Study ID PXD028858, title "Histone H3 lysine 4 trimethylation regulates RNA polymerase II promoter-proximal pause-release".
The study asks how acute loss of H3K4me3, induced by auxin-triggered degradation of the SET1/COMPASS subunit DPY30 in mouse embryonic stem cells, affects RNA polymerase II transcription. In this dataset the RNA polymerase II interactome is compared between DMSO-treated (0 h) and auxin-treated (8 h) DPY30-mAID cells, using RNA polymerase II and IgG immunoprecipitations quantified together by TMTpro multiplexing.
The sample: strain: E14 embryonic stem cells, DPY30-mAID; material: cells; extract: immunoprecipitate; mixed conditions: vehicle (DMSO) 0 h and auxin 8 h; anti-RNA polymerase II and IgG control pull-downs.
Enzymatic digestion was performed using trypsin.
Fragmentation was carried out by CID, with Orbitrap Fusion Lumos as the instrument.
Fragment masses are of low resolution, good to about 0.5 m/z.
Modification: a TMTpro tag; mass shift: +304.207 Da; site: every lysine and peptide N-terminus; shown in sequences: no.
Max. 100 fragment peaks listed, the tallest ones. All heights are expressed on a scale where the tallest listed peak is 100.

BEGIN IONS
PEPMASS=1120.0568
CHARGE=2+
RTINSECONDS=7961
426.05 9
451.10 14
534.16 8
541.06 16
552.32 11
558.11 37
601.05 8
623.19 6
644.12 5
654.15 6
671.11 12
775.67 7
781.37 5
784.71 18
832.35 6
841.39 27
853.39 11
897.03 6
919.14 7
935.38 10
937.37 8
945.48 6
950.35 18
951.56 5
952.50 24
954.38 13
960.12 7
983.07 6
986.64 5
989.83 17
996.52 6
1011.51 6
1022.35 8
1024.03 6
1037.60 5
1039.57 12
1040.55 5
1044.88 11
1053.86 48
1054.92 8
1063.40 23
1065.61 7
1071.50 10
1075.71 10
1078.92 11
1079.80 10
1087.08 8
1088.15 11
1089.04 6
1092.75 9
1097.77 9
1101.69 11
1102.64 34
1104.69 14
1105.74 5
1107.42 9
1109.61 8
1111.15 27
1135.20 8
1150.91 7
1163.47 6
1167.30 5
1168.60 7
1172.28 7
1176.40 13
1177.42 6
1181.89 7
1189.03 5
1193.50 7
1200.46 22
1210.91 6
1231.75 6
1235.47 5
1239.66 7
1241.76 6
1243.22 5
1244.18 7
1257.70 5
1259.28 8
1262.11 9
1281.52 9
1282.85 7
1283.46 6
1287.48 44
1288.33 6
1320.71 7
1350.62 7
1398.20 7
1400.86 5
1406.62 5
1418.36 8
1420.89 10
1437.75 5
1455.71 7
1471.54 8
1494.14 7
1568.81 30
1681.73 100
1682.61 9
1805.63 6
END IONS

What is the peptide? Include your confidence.
EEEEEIHSPALLPEAQN, high, 99%

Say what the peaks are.
ion	m/z
y5	558.11
y6	671.11
y9	952.50
y10	1039.57
y11	1176.40
y16	1805.63
b5	950.35
b6	1063.40
b7	1200.46
b8	1287.48
b10	1455.71
b11	1568.81
b12	1681.73
b12^2+	841.39
b14^2+	954.38
b16^2+	1053.86
y5-NH3	541.06
y6-NH3	654.15
y9-NH3	935.38
y10-NH3	1022.35
parent-H2O^2+	1111.15
y10 isotope	1040.55
y11 isotope	1177.42
b8 isotope	1288.33
b12 isotope	1682.61

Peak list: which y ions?
y5, y6, y9, y10, y11 and y16.

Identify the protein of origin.
Protein lin-28 homolog A (Lin28a, Q8K3Y3), residues 193 to 209.

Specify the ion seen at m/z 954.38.
m/z 954.38 = b14^2+; the first 14 residues (EEEEEIHSPALLPE), charge 2+.

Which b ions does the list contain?
b5, b6, b7, b8, b10, b11, b12, b14 and b16.